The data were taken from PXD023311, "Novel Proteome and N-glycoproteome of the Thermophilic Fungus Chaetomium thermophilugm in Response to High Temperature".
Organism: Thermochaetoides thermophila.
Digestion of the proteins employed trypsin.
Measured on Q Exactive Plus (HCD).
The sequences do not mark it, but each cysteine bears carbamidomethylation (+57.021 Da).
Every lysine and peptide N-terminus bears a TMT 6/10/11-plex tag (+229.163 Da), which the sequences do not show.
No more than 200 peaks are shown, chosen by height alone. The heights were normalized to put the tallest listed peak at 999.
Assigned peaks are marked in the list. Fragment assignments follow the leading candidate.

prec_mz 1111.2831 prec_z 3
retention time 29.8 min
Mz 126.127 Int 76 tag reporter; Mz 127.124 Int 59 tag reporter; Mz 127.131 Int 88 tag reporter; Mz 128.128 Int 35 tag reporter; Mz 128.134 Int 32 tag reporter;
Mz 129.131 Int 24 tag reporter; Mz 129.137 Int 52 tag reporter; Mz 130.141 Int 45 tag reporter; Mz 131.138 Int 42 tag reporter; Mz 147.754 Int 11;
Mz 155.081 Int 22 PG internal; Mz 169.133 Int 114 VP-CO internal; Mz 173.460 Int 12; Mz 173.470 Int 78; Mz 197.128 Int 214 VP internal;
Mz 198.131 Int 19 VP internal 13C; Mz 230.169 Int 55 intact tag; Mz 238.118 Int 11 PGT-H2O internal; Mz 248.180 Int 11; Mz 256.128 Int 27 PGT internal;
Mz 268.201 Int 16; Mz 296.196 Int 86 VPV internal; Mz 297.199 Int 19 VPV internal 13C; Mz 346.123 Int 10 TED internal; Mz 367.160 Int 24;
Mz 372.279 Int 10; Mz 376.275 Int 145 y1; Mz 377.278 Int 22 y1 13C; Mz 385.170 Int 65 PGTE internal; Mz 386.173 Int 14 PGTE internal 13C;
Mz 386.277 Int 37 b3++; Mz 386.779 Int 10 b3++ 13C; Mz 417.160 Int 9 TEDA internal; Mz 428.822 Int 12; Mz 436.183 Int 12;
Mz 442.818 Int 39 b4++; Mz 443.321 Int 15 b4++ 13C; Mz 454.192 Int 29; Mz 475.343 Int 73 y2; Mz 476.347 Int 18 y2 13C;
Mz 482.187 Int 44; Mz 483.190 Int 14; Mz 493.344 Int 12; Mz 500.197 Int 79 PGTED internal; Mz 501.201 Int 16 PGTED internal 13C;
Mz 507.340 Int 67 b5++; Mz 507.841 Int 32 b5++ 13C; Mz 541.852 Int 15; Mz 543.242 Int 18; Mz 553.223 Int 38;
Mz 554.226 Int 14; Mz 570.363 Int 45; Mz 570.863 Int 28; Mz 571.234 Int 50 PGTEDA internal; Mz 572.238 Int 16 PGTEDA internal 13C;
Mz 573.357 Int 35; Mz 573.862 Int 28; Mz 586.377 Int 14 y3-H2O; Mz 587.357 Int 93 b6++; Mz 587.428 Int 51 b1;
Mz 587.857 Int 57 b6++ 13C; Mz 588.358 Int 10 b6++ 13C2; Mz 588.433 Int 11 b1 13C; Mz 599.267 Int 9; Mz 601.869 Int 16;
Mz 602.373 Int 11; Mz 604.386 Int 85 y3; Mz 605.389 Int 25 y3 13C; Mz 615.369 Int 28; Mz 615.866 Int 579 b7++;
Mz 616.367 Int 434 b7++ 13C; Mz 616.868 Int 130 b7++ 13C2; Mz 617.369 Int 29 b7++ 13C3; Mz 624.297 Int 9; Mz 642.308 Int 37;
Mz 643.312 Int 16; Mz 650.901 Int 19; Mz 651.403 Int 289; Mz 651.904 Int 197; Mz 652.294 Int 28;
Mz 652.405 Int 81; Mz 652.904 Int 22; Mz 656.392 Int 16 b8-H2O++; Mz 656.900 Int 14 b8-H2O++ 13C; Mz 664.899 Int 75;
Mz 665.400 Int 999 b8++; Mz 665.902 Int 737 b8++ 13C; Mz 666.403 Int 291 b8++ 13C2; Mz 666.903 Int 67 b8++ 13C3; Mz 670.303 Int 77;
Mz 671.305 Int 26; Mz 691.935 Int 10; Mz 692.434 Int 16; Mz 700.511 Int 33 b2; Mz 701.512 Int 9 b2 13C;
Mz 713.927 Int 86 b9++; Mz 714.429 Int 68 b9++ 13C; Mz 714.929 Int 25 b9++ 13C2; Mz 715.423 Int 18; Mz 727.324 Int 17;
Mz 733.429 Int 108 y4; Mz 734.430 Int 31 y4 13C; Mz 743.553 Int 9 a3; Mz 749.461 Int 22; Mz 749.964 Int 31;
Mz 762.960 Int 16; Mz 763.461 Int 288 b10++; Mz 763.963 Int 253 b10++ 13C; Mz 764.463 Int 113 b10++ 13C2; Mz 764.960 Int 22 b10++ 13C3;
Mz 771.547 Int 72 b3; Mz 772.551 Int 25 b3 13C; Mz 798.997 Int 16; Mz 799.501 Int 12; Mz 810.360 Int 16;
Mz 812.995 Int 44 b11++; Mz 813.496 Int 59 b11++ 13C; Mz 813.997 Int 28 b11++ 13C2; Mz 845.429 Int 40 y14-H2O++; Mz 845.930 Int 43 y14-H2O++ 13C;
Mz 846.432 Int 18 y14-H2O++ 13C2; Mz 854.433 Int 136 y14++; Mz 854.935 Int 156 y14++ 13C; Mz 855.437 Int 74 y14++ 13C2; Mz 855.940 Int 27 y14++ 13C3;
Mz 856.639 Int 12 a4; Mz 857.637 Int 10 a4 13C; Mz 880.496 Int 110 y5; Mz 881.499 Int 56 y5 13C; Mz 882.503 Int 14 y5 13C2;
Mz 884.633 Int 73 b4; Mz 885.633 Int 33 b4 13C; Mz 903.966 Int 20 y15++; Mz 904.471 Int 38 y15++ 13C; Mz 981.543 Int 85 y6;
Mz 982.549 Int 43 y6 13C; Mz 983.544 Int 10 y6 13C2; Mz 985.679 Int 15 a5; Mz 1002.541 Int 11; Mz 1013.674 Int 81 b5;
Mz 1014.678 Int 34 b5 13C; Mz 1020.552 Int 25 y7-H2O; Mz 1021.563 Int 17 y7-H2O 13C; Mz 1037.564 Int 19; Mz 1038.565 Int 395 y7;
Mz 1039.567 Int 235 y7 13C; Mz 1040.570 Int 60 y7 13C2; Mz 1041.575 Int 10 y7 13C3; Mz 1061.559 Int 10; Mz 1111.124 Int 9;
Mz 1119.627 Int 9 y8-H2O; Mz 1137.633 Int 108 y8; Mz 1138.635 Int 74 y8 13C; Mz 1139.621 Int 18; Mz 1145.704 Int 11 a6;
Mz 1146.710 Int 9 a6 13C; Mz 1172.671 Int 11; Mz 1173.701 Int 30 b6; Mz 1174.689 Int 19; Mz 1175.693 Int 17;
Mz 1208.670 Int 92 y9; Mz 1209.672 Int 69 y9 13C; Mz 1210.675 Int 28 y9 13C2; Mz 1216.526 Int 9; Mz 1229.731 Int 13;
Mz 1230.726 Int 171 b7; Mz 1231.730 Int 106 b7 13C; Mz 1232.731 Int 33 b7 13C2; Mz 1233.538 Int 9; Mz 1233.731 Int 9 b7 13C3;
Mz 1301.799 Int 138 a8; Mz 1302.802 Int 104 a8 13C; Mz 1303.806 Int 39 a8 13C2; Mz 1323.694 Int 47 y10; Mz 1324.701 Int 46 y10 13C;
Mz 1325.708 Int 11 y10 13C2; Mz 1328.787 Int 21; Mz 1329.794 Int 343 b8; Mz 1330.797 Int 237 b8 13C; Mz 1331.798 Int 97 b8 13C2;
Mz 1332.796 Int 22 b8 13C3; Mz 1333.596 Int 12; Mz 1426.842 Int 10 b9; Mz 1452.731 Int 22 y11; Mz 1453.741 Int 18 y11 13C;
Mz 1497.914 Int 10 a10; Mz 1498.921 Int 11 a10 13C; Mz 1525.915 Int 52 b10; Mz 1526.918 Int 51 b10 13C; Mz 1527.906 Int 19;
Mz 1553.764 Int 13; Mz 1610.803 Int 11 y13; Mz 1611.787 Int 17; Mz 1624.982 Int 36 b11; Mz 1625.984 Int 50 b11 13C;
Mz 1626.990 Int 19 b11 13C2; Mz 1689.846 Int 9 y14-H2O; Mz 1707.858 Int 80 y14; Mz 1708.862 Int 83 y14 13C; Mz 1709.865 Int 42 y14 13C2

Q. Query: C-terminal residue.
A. K (lysine).

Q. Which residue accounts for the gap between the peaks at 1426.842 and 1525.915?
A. Peak-to-peak difference 99.073; matches valine (V), residue mass 99.068.

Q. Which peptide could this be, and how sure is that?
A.
  KLAIECGVPVVPGTEDAVGTFEEVK	0.99

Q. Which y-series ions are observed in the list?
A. y1, y2, y3, y4, y5, y6, y7, y8, y9, y10, y11, y13, y14 and y15.